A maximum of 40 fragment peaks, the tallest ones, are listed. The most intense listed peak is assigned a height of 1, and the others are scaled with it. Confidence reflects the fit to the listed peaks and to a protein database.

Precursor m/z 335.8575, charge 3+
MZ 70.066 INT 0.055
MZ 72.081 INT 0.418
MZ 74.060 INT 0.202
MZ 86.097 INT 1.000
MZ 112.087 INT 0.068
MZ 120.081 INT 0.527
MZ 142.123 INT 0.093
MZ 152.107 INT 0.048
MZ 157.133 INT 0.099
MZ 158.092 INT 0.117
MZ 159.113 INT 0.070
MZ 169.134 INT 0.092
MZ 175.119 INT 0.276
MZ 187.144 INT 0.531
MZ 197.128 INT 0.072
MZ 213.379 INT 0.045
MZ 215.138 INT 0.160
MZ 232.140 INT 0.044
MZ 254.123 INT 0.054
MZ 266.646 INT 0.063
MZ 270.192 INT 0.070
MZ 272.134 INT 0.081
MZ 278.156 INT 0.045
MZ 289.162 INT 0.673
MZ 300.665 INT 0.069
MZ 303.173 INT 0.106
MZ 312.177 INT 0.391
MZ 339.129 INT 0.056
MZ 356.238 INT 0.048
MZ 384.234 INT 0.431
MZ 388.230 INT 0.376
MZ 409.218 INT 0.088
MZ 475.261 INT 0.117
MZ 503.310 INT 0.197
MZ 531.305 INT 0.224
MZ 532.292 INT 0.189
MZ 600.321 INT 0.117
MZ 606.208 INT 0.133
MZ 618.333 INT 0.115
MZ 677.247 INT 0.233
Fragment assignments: 175.12 is y(1), 232.14 is y(2), 289.16 is y(3), 388.23 is y(4), 475.26 is y(5), 270.19 is b(2), 384.23 is b(3), 531.31 is b(4), 618.33 is b(5), 158.09 is y(1)-NH3, 272.13 is y(3)-NH3, 600.32 is b(5)-H2O, 300.67 is b(5)-H2O 2+, 356.24 is a(3), 503.31 is a(4), 72.08 is immonium V, 86.10 is immonium L/I, 112.09 is immonium R-NH3, 120.08 is immonium F
Best candidate: RINFSVGGR
Match probability: 99%
Chemical formula: C43H72N16O12 | Precursor error: -0.9 ppm | Bonds covered: 7 of 8 | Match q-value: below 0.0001 | Precursor neutral mass: 1004.551 Da

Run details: The sample is from Maribacter sp. MAR_2009_72. Sample details: strain: MAR_2009_72 (DSM 29384); material: cells; medium: HaHa_100V with 0.3 g/L casamino acids; treatment: galactose; dose: 2 g/L; time: harvest at OD600 0.25. The sample was digested using trypsin. Spectra were recorded on Q Exactive HF using HCD fragmentation.